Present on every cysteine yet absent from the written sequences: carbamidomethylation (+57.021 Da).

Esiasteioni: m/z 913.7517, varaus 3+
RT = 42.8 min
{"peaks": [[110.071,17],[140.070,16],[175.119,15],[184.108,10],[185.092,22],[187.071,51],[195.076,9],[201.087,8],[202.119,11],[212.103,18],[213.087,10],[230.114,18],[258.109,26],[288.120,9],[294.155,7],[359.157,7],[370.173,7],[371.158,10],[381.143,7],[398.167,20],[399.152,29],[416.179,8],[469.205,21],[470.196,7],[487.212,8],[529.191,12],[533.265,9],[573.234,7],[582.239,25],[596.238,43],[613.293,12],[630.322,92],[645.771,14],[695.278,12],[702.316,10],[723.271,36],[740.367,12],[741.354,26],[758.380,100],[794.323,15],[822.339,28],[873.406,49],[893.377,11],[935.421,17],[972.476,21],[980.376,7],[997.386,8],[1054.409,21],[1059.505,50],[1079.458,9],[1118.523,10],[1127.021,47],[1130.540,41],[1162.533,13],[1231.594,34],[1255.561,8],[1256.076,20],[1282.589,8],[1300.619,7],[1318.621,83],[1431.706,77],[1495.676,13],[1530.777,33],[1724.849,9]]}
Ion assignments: 175.119 (y1 +R), 533.265 (y5), 630.322 (y6 +P), 758.380 (y7 +Q), 873.406 (y8 +D), 972.476 (y9 +V), 1059.505 (y10 +S), 1130.540 (y11 +A), 1231.594 (y12 +T), 1318.621 (y13 +S), 1431.706 (y14 +L), 1530.777 (y15 +V), 1724.849 (y17 +GH), 1127.021 (y22^2), 1162.533 (y23^2 +A), 1255.561 (y25^2 +GE), 230.114 (b2 +QT), 416.179 (b4 +GE), 487.212 (b5 +A), 613.293 (y6-17), 740.367 (y7-18), 741.354 (y7-17), 1300.619 (y13-18), 1118.523 (y22-17^2), 212.103 (b2-18), 213.087 (b2-17), 398.167 (b4-18), 399.152 (b4-17), 469.205 (b5-18), 997.386 (b10-18), 1054.409 (b11-18), 596.238 (b12-18^2), 645.771 (b13-18^2), 702.316 (b14-18^2), 202.119 (a2), 185.092 (int(PS)), 187.071 (int(GE)), 201.087 (int(EA)), 258.109 (int(GEA)), 288.120 (int(TGE)), 294.155 (int(GHV)), 359.157 (int(TGEA)), 371.158 (int(APSD)), 529.191 (int(PSDND)), 110.071 (H immonium)
Likeliest peptide: QTGEAPSDNDGHVLSTASVDQPGTAER
ID confidence: 99%
PTMs: none | Elemental formula: C110H175N35O47 | Error: -1.7 ppm | Explained intensity: 81% | Observed mass: 2738.233 Da

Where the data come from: The sample originates from Toxoplasma gondii ME49. Recorded for this sample: strain: ME49; extract: in-gel tryptic digest. The proteins were cleaved with trypsin. Mass spectrometer: Orbitrap Eclipse.